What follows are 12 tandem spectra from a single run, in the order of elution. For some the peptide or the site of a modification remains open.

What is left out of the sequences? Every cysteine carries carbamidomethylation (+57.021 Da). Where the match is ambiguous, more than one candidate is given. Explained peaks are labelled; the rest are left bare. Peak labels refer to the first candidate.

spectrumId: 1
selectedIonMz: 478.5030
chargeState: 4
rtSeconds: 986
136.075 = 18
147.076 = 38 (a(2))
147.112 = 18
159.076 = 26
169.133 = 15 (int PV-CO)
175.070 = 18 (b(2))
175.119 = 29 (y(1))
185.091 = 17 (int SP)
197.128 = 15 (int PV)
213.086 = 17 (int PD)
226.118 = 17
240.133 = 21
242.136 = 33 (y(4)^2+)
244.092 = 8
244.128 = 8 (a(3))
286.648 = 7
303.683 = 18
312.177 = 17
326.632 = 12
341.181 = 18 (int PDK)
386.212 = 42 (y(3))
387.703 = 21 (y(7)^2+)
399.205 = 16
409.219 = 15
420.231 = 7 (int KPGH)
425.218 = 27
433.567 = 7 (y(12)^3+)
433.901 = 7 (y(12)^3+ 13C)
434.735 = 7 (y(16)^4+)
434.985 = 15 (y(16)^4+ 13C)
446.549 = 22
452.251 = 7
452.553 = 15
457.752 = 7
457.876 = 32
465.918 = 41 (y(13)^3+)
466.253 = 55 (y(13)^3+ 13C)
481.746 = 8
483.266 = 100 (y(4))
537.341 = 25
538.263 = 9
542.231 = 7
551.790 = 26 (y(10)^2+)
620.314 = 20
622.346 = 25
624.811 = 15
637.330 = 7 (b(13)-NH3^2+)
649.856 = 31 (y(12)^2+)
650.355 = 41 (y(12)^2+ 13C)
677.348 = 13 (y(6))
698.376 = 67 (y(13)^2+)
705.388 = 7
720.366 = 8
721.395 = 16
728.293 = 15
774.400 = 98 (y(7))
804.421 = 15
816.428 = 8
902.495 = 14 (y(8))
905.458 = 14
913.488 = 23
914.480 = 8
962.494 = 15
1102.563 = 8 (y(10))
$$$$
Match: SSPDKPPVAEKPGHPPNR via the M+1 peak
P(correct): 99%
Mods: none

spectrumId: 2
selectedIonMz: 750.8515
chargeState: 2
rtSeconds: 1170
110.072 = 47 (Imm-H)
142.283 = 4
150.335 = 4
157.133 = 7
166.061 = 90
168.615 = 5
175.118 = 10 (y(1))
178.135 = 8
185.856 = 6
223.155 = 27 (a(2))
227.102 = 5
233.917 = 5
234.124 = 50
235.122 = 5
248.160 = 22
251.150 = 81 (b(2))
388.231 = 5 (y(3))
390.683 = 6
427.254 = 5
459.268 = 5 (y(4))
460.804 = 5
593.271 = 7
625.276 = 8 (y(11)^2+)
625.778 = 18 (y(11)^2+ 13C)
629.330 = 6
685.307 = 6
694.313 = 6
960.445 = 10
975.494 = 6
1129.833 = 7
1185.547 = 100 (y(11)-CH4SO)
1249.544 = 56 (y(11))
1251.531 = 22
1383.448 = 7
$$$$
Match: IHPESQDM[Oxidation]SANVR via the M+1 peak
P(correct): 75%

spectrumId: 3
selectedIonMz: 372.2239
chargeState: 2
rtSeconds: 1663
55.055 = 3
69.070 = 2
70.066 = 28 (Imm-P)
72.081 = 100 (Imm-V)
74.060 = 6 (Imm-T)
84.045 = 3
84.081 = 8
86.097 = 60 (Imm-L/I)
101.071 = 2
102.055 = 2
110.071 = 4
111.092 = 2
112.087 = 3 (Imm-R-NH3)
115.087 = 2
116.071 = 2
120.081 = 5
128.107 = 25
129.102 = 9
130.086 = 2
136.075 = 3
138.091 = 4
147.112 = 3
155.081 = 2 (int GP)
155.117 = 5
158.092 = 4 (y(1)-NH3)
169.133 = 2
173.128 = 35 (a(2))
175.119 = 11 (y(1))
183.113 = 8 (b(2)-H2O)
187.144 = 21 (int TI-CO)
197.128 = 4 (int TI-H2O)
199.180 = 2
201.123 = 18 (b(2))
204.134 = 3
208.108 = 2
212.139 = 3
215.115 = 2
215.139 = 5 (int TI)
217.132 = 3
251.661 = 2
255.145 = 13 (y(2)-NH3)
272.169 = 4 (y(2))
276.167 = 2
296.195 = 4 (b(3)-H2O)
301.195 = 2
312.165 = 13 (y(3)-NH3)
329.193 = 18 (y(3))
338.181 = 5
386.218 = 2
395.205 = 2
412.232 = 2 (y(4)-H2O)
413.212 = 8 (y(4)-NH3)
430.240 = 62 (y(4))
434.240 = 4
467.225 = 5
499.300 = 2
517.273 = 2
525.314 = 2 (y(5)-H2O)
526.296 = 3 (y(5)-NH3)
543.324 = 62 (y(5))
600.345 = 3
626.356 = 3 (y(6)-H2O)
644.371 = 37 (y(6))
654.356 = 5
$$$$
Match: VTITGPR
P(correct): 90%
Mods: none

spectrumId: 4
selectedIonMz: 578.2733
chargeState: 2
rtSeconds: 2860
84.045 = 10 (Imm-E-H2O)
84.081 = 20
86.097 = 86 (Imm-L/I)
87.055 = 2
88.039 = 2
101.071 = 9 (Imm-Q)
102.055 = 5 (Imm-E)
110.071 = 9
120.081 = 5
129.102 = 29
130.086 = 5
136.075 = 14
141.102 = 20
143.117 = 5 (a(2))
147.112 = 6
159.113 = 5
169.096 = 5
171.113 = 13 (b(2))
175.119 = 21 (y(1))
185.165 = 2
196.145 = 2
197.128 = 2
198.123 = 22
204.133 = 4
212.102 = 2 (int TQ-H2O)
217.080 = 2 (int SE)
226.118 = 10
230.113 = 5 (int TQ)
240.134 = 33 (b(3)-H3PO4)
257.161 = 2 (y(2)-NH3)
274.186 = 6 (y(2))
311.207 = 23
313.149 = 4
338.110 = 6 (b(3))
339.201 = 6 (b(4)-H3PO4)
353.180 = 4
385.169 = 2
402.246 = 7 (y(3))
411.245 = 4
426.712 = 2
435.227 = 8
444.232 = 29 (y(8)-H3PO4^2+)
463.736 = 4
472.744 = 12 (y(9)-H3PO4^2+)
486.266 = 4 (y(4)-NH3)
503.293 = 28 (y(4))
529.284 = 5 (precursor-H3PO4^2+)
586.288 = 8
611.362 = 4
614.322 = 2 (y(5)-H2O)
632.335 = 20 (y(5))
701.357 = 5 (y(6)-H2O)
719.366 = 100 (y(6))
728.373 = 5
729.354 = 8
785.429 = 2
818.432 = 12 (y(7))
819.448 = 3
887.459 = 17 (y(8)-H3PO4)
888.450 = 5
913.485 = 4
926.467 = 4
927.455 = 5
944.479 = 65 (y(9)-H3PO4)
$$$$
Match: IGS[Phospho]VSETQVR
P(correct): 99%
Mods: phosphorylation on S3

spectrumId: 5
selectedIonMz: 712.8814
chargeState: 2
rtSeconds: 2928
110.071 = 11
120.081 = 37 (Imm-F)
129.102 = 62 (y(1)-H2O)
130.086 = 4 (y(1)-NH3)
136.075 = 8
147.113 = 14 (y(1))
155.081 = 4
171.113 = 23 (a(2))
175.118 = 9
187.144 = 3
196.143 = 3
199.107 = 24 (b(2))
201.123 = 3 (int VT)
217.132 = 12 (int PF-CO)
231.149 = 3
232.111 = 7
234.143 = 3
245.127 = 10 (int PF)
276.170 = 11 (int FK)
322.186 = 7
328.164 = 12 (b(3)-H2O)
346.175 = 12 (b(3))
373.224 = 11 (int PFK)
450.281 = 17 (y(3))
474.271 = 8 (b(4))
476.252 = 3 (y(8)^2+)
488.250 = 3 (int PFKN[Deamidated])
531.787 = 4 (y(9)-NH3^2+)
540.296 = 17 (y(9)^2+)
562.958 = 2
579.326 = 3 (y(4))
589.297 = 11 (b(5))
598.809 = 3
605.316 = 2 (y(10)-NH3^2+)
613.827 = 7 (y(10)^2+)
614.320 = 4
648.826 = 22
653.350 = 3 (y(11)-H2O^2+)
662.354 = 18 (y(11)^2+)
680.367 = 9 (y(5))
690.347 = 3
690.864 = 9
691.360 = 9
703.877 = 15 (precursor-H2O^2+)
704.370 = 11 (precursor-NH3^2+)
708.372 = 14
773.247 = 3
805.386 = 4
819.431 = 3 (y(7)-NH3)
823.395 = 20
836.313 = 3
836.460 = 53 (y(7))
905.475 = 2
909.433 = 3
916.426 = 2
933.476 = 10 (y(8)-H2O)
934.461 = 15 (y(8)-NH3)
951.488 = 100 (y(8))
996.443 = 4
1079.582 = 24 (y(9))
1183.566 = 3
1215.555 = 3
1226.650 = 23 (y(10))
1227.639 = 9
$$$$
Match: TPFKN[Deamidated]GVTEFRK
P(correct): 99%
Mods: deamidation on N5

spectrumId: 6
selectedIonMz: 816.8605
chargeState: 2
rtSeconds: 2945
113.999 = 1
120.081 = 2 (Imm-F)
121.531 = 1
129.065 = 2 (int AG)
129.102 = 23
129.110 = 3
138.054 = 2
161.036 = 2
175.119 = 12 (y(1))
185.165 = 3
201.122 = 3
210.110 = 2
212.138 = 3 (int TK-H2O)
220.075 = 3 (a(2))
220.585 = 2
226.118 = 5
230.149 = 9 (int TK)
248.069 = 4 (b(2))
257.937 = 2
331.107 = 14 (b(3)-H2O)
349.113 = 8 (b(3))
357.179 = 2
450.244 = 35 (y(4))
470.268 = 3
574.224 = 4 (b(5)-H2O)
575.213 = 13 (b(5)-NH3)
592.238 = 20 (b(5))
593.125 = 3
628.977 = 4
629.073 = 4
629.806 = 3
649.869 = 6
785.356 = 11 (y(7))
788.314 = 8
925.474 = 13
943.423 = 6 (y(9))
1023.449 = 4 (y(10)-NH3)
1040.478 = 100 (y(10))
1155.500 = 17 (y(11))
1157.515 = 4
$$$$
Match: CSTKDPSAGYDGAFR via the M+1 peak
P(correct): 99%
Mods: only the fixed ones

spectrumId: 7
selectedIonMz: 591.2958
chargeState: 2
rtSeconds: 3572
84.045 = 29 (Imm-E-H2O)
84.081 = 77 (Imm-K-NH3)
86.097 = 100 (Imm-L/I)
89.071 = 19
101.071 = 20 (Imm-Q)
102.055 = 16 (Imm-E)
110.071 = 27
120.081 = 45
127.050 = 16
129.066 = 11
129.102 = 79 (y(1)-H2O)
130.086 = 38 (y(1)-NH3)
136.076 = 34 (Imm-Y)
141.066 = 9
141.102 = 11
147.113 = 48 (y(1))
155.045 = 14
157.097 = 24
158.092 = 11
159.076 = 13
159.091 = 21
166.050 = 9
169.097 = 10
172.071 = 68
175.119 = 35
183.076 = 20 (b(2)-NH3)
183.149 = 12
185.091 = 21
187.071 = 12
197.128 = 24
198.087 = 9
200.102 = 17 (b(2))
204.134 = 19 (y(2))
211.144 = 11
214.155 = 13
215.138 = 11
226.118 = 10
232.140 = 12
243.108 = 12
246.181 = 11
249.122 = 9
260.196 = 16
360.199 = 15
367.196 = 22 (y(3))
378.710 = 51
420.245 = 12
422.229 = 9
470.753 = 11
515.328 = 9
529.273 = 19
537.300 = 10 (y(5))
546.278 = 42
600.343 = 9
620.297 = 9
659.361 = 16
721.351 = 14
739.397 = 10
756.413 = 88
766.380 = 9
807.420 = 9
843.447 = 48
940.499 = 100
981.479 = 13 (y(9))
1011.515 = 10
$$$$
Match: AQSDIEGIYGK via the M+1 peak
P(correct): 99%
Mods: none

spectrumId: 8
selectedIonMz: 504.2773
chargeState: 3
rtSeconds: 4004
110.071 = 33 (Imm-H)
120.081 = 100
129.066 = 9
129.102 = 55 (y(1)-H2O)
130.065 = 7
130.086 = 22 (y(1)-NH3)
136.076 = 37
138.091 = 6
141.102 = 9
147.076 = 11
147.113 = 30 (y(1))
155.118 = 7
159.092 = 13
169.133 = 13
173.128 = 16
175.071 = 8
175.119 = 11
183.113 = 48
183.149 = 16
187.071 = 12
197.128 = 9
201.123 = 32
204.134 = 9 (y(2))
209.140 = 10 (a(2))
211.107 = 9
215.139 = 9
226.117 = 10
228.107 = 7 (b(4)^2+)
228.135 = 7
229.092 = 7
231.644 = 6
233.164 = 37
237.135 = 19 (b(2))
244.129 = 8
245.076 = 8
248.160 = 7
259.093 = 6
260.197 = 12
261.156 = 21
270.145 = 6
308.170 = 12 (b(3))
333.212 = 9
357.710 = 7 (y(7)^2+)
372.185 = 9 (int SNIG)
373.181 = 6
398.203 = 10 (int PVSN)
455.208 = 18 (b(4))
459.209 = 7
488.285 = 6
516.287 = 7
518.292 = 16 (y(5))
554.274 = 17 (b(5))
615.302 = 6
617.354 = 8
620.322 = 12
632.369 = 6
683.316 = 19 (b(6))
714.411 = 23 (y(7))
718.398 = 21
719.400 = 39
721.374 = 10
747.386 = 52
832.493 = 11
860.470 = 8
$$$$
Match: HVAM[Oxidation]VELPVSNIGK via the M+1 peak
P(correct): 99%
Mods: oxidation on M4

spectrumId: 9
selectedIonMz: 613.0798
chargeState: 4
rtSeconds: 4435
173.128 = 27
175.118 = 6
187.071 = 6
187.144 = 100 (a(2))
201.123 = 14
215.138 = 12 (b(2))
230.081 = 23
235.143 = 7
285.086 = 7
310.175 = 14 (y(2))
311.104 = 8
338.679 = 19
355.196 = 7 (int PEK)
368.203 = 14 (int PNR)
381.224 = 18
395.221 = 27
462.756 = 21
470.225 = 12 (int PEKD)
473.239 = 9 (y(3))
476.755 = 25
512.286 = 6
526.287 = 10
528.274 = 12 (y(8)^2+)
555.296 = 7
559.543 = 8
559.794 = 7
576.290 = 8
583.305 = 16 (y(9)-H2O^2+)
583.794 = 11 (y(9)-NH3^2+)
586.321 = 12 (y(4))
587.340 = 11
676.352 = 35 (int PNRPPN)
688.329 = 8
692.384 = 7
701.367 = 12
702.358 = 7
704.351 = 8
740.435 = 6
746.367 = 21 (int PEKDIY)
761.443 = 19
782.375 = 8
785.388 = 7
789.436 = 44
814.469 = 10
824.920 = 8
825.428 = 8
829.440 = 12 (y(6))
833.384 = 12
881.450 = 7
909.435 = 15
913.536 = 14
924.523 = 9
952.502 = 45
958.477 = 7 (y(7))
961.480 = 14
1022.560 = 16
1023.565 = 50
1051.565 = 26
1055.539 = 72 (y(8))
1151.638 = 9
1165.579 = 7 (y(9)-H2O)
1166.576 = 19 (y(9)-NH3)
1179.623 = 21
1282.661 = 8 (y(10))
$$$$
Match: TLPNRPPNIYVQPEKDIYYK via the M+1 peak
P(correct): 85%
Mods: none

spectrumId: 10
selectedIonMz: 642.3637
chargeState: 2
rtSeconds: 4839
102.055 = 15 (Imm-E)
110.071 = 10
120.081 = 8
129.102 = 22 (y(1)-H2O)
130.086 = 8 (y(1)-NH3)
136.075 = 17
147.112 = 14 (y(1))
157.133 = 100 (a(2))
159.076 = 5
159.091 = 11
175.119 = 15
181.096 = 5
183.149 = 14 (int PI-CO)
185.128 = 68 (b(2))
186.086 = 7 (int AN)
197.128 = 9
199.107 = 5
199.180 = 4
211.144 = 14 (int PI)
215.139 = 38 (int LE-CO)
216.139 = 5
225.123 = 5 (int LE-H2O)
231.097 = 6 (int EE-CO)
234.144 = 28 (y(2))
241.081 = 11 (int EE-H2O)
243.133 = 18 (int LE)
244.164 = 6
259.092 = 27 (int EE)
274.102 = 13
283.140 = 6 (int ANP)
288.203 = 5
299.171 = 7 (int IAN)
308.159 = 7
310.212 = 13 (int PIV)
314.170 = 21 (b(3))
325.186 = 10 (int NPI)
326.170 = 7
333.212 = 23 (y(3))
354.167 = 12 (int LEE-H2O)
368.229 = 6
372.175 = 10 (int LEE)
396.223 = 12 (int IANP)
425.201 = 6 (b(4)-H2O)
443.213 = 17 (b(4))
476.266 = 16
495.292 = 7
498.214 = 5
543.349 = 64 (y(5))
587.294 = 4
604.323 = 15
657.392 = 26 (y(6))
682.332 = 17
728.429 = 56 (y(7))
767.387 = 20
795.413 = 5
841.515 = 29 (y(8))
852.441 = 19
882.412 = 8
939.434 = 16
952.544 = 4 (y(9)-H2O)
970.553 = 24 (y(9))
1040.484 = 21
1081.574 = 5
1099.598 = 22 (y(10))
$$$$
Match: ALEEIANPIVSK
P(correct): 75%

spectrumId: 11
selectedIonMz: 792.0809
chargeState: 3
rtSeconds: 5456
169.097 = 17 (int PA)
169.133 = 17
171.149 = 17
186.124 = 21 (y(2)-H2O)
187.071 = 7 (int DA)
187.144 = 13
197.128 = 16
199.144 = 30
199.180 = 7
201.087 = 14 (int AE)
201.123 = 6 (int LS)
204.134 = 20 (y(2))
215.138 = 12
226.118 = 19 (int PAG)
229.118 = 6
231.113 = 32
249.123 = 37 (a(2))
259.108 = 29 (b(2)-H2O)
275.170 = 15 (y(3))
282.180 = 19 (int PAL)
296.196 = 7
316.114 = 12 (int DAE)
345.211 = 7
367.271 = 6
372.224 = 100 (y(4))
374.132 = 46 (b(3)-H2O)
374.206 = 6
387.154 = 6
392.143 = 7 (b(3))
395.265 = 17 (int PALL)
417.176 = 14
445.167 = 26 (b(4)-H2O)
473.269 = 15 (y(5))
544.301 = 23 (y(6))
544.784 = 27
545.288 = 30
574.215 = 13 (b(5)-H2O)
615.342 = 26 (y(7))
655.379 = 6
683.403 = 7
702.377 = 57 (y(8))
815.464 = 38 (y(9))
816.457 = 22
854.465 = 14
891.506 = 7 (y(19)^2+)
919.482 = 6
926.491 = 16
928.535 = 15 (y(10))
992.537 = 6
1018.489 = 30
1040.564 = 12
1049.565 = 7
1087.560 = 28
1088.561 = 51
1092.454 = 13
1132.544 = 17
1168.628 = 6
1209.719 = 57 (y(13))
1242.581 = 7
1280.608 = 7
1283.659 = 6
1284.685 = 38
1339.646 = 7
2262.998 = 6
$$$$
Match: EFDAEAQTSGKPALLLSAATPAGK via the M+1 peak
P(correct): 99%
Mods: none

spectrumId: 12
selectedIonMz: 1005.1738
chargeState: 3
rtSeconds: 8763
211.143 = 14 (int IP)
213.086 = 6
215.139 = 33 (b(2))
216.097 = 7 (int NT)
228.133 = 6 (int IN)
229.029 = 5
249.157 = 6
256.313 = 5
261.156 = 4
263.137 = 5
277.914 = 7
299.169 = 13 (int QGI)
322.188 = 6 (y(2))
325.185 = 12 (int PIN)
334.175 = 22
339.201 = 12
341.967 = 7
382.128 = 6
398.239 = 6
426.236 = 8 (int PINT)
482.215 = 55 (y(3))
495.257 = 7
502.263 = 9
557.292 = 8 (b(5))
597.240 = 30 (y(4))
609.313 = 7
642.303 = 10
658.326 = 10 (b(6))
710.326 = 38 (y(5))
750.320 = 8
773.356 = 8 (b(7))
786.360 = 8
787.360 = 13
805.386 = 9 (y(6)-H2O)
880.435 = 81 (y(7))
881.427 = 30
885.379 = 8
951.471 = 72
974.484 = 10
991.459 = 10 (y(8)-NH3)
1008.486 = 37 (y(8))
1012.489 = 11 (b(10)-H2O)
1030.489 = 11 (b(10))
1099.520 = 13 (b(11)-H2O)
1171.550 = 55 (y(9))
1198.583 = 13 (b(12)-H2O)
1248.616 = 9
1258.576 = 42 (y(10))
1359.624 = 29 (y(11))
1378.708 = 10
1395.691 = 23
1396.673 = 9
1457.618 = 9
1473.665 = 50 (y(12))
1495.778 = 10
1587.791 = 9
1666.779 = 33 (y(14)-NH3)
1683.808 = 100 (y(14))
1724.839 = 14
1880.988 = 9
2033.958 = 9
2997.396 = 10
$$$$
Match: TIIDNTDTGVSVIPINTSYQGIIDCFR via the M+1 peak
P(correct): 99%
Mods: only the fixed ones

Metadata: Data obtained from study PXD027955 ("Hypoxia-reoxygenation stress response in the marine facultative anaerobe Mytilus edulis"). This sample is of Mytilus edulis origin. Experimental condition: material: digestive gland mitochondria; extract: phosphoprotein enrichment; treatment: hypoxia-reoxygenation (10 min anoxia, 15 min reoxygenation). Enzyme: trypsin. The instrument in this experiment was Q Exactive.